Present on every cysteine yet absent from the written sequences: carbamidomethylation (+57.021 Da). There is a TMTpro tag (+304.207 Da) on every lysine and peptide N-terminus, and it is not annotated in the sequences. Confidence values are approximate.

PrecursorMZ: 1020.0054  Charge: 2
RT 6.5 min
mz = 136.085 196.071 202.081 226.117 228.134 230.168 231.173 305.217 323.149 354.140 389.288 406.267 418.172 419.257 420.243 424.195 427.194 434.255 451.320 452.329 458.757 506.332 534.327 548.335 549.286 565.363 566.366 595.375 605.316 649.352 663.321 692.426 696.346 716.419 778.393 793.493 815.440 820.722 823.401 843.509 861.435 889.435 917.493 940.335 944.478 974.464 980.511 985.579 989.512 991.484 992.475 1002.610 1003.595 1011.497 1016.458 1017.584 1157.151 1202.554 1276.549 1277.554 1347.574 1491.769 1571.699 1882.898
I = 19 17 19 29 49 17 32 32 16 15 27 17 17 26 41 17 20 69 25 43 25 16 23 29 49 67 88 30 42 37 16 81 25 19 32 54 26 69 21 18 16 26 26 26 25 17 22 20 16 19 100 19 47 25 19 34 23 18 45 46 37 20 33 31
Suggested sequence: DEFFSEGCAPGSK
Estimated confidence: secure
Calculated mass: 2037.9963 Da | Backbone bonds with an ion: 8 of 12 | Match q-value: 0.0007 | From protein: Serotransferrin (TF, P02787) | Observed mass: 2037.996 Da | Residues whose order the peaks leave open: F4-E6, G7-C8, G11-S12
Interpreted peaks:
- cleaved tag, 305.217
- b1, 420.243
- y1, 451.320
- b2, 549.286
- y3, 595.375
- y10-H2O^2+, 663.321
- y4, 692.426
- b3, 696.346
- y7, 980.511
- precursor-NH3^2+, 1011.497
- b8, 1276.549
- b8 M+1, 1277.554
- b9, 1347.574

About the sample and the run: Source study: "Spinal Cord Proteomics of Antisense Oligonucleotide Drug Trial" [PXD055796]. Organism: Homo sapiens. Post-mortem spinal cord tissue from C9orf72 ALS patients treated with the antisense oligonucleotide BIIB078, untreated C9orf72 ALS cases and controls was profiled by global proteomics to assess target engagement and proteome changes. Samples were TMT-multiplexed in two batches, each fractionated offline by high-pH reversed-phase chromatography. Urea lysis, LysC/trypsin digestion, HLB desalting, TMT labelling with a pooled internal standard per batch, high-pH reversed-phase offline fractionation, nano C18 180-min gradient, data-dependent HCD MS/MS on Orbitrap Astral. The peptides result from digestion with trypsin. Fragmentation was carried out by HCD, with Orbitrap Astral as the instrument.